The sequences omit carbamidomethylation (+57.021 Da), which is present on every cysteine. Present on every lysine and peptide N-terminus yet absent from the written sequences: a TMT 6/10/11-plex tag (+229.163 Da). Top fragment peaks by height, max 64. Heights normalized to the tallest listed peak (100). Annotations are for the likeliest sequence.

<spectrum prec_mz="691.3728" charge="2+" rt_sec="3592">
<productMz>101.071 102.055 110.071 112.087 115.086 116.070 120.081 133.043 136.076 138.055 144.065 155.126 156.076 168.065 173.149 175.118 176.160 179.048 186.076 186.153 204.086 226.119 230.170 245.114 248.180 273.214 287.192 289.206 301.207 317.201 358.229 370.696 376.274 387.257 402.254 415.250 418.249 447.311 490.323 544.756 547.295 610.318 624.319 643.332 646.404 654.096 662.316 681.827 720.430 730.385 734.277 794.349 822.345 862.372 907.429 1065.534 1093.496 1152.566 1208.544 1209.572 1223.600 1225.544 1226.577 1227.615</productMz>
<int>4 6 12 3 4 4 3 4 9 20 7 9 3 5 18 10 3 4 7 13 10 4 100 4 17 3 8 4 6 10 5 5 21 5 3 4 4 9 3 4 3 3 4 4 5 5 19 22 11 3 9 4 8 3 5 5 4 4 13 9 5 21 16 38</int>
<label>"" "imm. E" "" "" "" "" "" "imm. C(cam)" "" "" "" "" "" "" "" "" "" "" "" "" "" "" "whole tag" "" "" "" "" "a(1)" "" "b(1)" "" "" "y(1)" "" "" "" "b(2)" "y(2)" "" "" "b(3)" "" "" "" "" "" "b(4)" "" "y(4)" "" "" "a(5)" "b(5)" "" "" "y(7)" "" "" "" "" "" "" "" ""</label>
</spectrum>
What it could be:
1) STEDCIAK (confidence 0.99)
PTMs: only the fixed ones; Chemical formula: C52[13C]8H102N12[15N]2O20S; Precursor error: -1.0 ppm; Explained intensity: 35%; Bond coverage: 7 of 7; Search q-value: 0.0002; Neutral mass: 1380.731 Da; Peptide ends: one end was not made by the enzyme

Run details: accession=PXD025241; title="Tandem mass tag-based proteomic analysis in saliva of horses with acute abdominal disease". Material from Equus caballus was analysed. Saliva collected by Salivette; acetone precipitation, DTT reduction, iodoacetamide alkylation, trypsin digestion, TMT 6-plex labelling with pooled internal standard; nano-LC (UltiMate 3000 RSLCnano) with Q Exactive Plus MS/MS. The sample: material: saliva; mixed conditions: acute abdominal disease and healthy horses with pooled internal standard. Peptides were generated by digestion with trypsin. The experiment used Q Exactive Plus as its mass spectrometer.